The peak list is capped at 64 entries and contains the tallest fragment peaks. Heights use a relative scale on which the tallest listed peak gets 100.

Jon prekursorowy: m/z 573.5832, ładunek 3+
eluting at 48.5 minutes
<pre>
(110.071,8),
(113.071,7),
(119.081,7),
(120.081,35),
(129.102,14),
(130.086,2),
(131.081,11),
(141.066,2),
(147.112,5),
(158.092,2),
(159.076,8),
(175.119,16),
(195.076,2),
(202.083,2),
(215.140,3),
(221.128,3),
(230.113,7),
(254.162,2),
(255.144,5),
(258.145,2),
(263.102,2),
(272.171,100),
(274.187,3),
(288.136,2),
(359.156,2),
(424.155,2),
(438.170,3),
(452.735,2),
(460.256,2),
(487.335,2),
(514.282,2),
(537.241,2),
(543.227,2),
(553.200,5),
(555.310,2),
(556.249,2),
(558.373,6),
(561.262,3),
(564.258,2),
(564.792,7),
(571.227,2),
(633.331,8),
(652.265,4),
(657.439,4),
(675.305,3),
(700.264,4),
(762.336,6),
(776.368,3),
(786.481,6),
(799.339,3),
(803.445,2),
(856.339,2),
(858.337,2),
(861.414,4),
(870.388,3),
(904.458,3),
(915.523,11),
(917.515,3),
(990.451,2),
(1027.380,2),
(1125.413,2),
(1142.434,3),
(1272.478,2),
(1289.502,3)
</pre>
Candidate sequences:
* GTFDGNHEVSNSSDPR (99%)
Mods: none | Monoisotopic mass: 1717.7292 Da | Mass error: -0.8 ppm | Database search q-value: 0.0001 | Stretches of unproven order: G1-T2, F3-N6, S12-D14
Marked peaks:
m/z 272.171: y2
m/z 120.081: immonium F
m/z 175.119: y1
m/z 131.081: a2
m/z 159.076: b2
m/z 110.071: immonium H
m/z 762.336: y7
m/z 255.144: y2-NH3
m/z 438.170: int(GNHE)
m/z 561.262: y5
m/z 675.305: y6
m/z 990.451: y9
m/z 571.227: b11-NH3 2+
m/z 263.102: int(FD)
m/z 858.337: b8
m/z 288.136: b3-H2O
m/z 254.162: y2-H2O
m/z 141.066: b2-H2O
m/z 424.155: int(DGNH)
m/z 564.258: y10 2+
m/z 202.083: int(SN)
m/z 158.092: y1-NH3
Probably co-isolated: TQEEVAALKR/2 at m/z 572.82, with b2 230.113, b3 359.156, y4 487.335, y5 558.373, y6 657.439, y7 786.481, y8 915.523

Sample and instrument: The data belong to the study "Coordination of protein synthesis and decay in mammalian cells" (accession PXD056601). Species: Mus musculus. Protease: trypsin. These are HCD spectra acquired on Orbitrap Exploris 480.